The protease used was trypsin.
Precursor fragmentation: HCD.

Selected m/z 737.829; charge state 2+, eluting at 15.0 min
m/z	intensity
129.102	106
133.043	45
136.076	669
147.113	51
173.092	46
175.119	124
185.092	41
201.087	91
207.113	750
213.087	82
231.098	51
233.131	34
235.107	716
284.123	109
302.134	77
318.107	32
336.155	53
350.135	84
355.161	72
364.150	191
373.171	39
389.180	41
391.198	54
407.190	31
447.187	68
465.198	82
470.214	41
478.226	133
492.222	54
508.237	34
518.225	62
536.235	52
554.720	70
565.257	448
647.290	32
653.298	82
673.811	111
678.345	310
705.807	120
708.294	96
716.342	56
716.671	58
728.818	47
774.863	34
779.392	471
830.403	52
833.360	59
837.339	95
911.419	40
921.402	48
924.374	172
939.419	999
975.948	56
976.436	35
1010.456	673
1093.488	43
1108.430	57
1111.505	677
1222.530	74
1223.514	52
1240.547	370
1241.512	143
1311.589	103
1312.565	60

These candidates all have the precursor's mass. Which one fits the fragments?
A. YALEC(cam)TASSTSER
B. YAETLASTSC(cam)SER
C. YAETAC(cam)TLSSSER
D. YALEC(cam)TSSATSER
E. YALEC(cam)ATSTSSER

Option: C; peptide: YAETAC(cam)TLSSSER. Count the b and y ions that match: 5 for A, 9 for B, 15 for C, 5 for D and 7 for E.

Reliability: 99%
Peak assignments: 175.119 y1 +R | 478.226 y4 +SSE | 565.257 y5 +S | 678.345 y6 +L | 779.392 y7 +T | 939.419 y8 +C(cam) | 470.214 y8^2+ | 1010.456 y9 +A | 1111.505 y10 +T | 1240.547 y11 +E | 1311.589 y12 +A | 235.107 b2 +YA | 364.150 b3 +E | 465.198 b4 +T | 536.235 b5 +A | 921.402 y8-H2O | 1093.488 y10-H2O | 1222.530 y11-H2O | 1223.514 y11-NH3 | 647.290 y12-H2O^2+ | 447.187 b4-H2O | 518.225 b5-H2O | 207.113 a2 | 336.155 a3 | 508.237 a5 | 728.818 parent-H2O^2+ | 173.092 internal-TA | 201.087 internal-AE | 213.087 internal-ET-H2O | 231.098 internal-ET | 284.123 internal-AET-H2O | 302.134 internal-AET | 373.171 internal-AETA | 133.043 Imm-C(cam) | 136.076 Imm-Y